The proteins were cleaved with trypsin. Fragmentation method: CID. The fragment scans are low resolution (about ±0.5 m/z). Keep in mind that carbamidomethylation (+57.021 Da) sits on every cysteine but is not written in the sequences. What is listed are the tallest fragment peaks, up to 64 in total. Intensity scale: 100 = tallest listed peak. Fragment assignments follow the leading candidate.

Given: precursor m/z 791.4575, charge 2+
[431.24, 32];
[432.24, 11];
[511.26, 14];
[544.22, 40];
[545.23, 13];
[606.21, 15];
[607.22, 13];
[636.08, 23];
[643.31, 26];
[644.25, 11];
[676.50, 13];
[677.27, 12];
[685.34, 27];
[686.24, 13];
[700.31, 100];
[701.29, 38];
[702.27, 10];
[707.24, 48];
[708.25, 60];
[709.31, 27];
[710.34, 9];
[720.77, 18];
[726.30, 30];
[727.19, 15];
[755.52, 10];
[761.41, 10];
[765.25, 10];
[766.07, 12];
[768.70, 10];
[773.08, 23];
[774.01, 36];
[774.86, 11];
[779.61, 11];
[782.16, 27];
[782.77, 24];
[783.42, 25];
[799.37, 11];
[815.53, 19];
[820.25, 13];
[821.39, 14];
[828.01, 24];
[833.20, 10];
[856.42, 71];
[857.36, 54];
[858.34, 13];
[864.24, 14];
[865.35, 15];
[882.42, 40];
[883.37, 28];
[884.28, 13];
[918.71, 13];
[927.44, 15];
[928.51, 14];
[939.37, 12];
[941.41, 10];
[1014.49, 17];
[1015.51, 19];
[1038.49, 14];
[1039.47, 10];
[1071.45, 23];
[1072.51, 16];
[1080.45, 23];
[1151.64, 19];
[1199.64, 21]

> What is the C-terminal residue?
Arginine, symbol R.

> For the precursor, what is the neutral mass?
That works out to 1580.900 Da: (m/z − 1.00728) × 2.

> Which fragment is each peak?
y4+ at 431.24, y5+ at 544.22, y6+ at 643.31, y7+ at 700.31, y8+ at 799.37, y9+ at 856.42, y10+ at 927.44, y11+ at 1014.49, y12+ at 1071.45, y14+ at 1199.64, y16++ at 685.34, b6+ at 511.26, b9+ at 726.30, b10+ at 783.42, b11+ at 882.42, b12+ at 939.37, b13+ at 1038.49, b14+ at 1151.64, b9-H2O+ at 708.25, y4+ 13C at 432.24, y5+ 13C at 545.23, y6+ 13C at 644.25, y7+ 13C at 701.29, b9-H2O+ 13C at 709.31, b9+ 13C at 727.19, b11+ 13C at 883.37, b13+ 13C at 1039.47, y12+ 13C at 1072.51

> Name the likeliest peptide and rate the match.
IVVAGAGSAGVGVLNAAR, almost certain, 99%

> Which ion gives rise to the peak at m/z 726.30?
m/z 726.30, ion b9+, the first 9 residues (IVVAGAGSA), charge 1+.

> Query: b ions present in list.
b6, b9, b10, b11, b12, b13 and b14.